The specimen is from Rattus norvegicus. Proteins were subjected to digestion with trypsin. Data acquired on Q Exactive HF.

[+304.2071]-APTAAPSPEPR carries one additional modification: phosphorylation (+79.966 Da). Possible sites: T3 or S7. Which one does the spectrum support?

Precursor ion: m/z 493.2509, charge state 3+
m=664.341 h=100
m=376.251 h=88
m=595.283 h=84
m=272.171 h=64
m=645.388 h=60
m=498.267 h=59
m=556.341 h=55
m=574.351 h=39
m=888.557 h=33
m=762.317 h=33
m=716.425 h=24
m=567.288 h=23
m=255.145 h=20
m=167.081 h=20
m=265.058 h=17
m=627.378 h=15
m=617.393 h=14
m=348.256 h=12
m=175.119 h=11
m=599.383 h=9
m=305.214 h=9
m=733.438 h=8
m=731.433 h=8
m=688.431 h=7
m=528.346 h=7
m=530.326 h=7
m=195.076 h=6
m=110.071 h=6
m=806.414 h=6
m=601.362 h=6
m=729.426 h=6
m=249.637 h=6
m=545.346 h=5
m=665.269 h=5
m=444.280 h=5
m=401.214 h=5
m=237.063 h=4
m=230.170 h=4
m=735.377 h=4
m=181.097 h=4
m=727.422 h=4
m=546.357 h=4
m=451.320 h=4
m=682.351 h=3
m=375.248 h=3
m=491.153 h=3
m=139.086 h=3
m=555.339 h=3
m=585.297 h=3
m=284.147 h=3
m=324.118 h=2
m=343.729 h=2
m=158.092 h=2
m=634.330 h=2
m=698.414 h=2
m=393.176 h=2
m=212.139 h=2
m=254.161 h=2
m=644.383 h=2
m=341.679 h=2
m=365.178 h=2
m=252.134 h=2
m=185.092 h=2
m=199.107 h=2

Modification at S7 explains b3 at 574.351, b4 at 645.388 and y6 at 762.317; modification at T3 does not. Site = S7; peptide = [+304.2071]-APTAAPS[+79.9663]PEPR.

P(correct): 99%
Ion assignments:
* 664.341 = y6-H3PO4
* 376.251 = b1
* 272.171 = y2
* 645.388 = b4
* 498.267 = y4
* 556.341 = b3-H2O
* 574.351 = b3
* 762.317 = y6
* 716.425 = b5
* 567.288 = y5-H3PO4
* 255.145 = y2-NH3
* 265.058 = int PS[+79.9663]
* 627.378 = b4-H2O
* 617.393 = a4
* 348.256 = a1
* 175.119 = y1
* 305.214 = intact tag
* 688.431 = a5
* 806.414 = y8-H3PO4
* 249.637 = y4++
* 665.269 = y5
* 401.214 = y3
* 237.063 = int PS[+79.9663]-CO
* 735.377 = y7-H3PO4
* 181.097 = int PT-H2O
* 546.357 = a3
* 491.153 = int PS[+79.9663]PE
* 284.147 = y5-H3PO4++
* 158.092 = y1-NH3
* 698.414 = b5-H2O
* 254.161 = y2-H2O
* 199.107 = int PT